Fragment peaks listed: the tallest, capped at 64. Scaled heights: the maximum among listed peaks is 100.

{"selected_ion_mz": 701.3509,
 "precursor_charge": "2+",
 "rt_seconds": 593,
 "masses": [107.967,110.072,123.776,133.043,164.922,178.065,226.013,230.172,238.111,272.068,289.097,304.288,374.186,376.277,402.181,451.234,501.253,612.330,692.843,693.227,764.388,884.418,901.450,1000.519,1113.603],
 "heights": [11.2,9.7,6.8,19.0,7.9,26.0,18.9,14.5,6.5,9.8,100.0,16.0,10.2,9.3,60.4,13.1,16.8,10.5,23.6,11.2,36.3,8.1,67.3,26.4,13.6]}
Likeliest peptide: C(cam)QIVHK(tmt)NNC(cam)
Reliability: 99%
Formula: C54[13C]4H97N18[15N]O17S2
Mass error: +1.2 ppm
Protein's organism: Rattus norvegicus
What each peak is: imm(H) (110.072) | a1 (133.043) | whole tag (230.172) | b2-17 (272.068) | b2 (289.097) | a3 (374.186) | b3 (402.181) | y5^2 (451.234) | b4 (501.253) | b8^2 (612.330) | p-17^2 (692.843) | y4 (764.388) | y5-17 (884.418) | y5 (901.450) | y6 (1000.519) | y7 (1113.603)

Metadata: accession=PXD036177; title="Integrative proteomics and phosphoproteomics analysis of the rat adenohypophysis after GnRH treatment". Organism(s): Rattus norvegicus. Recorded for this sample: material: adenohypophysis; multiplexed conditions: negative control and GnRH (gonadorelin) treated. Enzyme used for proteolysis: trypsin. Acquisition details: instrument Q Exactive HF, fragmentation HCD.